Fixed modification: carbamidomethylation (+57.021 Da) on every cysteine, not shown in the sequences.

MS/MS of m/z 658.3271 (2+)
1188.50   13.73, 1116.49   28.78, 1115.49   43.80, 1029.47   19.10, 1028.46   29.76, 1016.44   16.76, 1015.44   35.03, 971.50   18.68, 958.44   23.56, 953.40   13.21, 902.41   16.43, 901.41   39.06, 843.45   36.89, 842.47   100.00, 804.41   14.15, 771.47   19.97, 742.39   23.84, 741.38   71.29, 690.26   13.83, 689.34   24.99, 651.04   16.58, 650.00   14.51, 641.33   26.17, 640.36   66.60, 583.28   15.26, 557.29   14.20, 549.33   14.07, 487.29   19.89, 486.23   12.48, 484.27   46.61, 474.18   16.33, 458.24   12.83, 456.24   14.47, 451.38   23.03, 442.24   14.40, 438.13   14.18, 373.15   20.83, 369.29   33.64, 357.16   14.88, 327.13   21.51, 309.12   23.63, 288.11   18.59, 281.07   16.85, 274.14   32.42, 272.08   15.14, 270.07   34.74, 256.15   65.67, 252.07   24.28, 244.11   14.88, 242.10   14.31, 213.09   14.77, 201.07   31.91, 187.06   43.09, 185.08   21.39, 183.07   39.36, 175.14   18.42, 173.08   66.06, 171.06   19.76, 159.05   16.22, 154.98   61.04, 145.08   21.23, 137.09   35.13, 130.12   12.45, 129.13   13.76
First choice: EASGETTGVDITK(+8.01)
ID confidence: very high, 99%
Modified residues: a heavy SILAC label on K13
Elemental formula: C47[13C]6H90N12[15N]2O24
Theoretical neutral mass: 1314.6394 Da
Precursor mass error: +0.2 ppm
Explained intensity: 58%
Protein: Zinc finger CCCH domain-containing protein 11A (ZC3H11A, O75152)
Organism: Homo sapiens
Explained peaks: {"842.47": "y8", "741.38": "y7", "640.36": "y6", "173.08": "a2", "256.15": "y2", "154.98": "y1", "484.27": "y4", "1115.49": "y11", "183.07": "b2-18", "843.45": "y8+i", "137.09": "y1-18", "270.07": "b3-18", "369.29": "y3", "201.07": "b2", "1028.46": "y10", "1116.49": "y11+i", "641.33": "y6+i", "742.39": "y7+i", "327.13": "b4-18", "1029.47": "y10+i", "971.50": "y9", "288.11": "b3", "474.18": "b5", "583.28": "y5", "456.24": "b5-18", "557.29": "b6-18", "486.23": "y9(2+)"}

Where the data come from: Taxon: Homo sapiens. Measurements were performed with Orbitrap Fusion as the instrument. MS2 resolution: low (0.5 m/z tolerance).